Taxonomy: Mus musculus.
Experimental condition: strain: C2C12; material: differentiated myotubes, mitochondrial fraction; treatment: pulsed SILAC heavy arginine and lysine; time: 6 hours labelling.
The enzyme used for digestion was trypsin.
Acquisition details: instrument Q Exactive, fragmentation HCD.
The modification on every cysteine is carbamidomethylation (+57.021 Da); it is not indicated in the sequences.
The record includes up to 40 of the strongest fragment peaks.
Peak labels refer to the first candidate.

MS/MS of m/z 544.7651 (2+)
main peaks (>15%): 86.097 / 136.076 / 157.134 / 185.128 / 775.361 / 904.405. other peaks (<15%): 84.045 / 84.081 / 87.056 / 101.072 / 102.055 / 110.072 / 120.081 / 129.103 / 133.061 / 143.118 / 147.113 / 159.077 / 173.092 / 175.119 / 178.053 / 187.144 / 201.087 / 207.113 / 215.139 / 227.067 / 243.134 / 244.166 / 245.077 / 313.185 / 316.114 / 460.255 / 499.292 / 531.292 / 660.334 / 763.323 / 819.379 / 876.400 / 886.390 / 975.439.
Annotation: imm(L/I) = 86.097, a2 = 157.134, b2 = 185.128, b8 = 904.405, y6 = 775.361, y5 = 660.334, y4 = 531.292, imm(E) = 102.055, y8 = 975.439, y3 = 460.255, imm(F) = 120.081, imm(E-H2O) = 84.045, AE internal = 201.087, imm(Q) = 101.072, y2 = 313.185, AED internal = 316.114, ED-H2O internal = 227.067, b8-H2O = 886.390, ED internal = 245.077, AE-CO internal = 173.092
Proposed peptides:
1. LAEDEAFQR[Label:13C(6)15N(4)]	0.99
Modified residues: a heavy SILAC label on R9
Mass error: -1.6 ppm
Source protein: Plectin (Plec, Q9QXS1)